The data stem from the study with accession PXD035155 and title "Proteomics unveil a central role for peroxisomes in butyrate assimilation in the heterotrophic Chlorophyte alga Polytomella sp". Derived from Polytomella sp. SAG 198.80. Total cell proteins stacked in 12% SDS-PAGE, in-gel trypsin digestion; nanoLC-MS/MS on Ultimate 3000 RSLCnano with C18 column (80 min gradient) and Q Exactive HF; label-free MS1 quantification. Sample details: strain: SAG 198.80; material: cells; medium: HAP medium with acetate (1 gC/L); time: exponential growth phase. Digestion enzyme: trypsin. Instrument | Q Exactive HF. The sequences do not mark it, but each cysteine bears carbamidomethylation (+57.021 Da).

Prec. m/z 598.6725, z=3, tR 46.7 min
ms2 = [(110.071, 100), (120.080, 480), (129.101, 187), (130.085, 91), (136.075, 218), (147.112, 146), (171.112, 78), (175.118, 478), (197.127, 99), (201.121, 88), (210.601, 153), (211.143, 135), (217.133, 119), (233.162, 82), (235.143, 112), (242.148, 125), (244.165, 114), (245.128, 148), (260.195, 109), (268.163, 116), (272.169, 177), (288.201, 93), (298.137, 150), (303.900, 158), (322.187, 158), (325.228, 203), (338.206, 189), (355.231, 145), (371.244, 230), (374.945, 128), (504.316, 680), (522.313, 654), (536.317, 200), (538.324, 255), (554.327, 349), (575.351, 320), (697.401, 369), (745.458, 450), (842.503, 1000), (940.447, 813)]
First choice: QLLAQPAETPGLAPFLK, 99%
Formula: C84H136N20O23 | Calculated mass: 1793.0087 Da | Error: -7.3 ppm | Backbone bonds with an ion: 9 of 16 | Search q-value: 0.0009 | Protein: Importin N-terminal domain-containing protein (PPAR00522_LOCUS12286, A0A7S0V0E3) | Location: 189-205
Assigned peaks: 120.080 -> imm(F); 129.101 -> y1-18; 130.085 -> y1-17; 147.112 -> y1; 171.112 -> GL internal; 217.133 -> PF-28 internal; 242.148 -> b2; 245.128 -> PF internal; 260.195 -> y2; 268.163 -> PGL internal; 298.137 -> PAE internal; 338.206 -> b3-17; 355.231 -> b3; 504.316 -> y4; 536.317 -> b5-18; 554.327 -> b5; 575.351 -> y5; 745.458 -> y7; 842.503 -> y8